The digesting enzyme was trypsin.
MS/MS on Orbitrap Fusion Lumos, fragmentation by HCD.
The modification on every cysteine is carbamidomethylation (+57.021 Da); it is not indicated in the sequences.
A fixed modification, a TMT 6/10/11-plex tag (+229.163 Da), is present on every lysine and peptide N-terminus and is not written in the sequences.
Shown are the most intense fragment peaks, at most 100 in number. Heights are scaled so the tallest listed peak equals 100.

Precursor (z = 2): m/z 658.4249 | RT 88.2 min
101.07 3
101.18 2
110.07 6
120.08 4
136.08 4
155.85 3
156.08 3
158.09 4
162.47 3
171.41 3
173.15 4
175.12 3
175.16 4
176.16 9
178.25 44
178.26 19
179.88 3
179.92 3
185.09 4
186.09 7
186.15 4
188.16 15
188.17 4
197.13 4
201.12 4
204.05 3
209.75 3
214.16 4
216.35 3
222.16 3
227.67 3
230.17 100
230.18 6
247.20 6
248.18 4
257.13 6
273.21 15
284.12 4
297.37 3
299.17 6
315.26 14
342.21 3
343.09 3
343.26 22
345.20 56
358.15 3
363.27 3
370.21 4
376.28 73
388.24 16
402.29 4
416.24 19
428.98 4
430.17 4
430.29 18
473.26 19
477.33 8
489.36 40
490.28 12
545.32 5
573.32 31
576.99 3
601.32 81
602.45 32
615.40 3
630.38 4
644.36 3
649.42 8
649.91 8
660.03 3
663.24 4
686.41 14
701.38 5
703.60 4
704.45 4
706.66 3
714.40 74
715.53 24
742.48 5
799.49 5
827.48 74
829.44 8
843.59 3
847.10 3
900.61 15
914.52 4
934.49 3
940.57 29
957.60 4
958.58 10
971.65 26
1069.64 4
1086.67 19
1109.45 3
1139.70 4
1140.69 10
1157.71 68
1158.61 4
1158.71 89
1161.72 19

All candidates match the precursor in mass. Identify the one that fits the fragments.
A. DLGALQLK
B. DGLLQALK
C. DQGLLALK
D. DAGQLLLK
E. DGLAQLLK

Answer: D

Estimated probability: 99%
Matched peaks: imm(Q) = 101.07, int. GQ-28 = 158.09, int. GQ = 186.09, tag ion = 230.17, int. AGQ = 257.13, int. GQL = 299.17, b1 = 345.20, int. AGQL = 370.21, y1 = 376.28, a2 = 388.24, b2 = 416.24, b3 = 473.26, y2 = 489.36, a4 = 573.32, b4 = 601.32, y3 = 602.45, precursor-18^2 = 649.42, precursor-17^2 = 649.91, a5 = 686.41, b5 = 714.40, y4 = 715.53, a6 = 799.49, b6 = 827.48, y5 = 843.59, y6 = 900.61, b7 = 940.57, y7 = 971.65